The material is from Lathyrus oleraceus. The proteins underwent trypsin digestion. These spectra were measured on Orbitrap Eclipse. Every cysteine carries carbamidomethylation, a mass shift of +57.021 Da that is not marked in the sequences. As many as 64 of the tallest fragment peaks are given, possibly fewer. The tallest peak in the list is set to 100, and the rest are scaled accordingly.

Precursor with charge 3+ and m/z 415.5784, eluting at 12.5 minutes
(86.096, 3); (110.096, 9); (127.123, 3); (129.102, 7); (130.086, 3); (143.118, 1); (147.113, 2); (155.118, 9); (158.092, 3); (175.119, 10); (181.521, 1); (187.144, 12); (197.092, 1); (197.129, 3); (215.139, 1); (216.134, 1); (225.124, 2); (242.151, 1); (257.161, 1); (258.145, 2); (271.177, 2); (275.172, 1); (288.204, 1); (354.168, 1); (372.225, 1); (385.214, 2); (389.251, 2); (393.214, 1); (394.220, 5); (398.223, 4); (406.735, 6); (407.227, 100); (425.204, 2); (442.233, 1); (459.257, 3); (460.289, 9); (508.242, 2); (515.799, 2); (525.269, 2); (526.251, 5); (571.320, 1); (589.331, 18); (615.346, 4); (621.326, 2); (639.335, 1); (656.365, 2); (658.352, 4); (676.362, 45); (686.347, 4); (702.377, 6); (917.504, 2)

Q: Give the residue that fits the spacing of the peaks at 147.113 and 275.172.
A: The difference is 128.059, which corresponds to glutamine (Q), residue mass 128.059.

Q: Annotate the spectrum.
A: 147.11 (y1), 275.17 (y2), 615.35 (y5), 372.23 (y6++), 917.50 (y8), 459.26 (y8++), 515.80 (y9++), 215.14 (b2), 129.10 (y1-H2O), 130.09 (y1-NH3), 257.16 (y2-H2O), 258.15 (y2-NH3), 406.74 (y7-H2O++), 407.23 (y7-NH3++), 197.13 (b2-H2O), 187.14 (a2), 216.13 (SK internal), 86.10 (imm. L/I)

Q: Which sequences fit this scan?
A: {"TIISSKPKDQK": "firm"}

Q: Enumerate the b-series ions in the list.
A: b2.

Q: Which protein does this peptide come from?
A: 16 kDa subunit of oxygen evolving system of photosystem II (psbQ, Q7Y1T5, Pisum sativum), residues 176 to 186.

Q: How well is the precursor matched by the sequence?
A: The calculated m/z comes out at 415.5785, for an error of -0.2 ppm.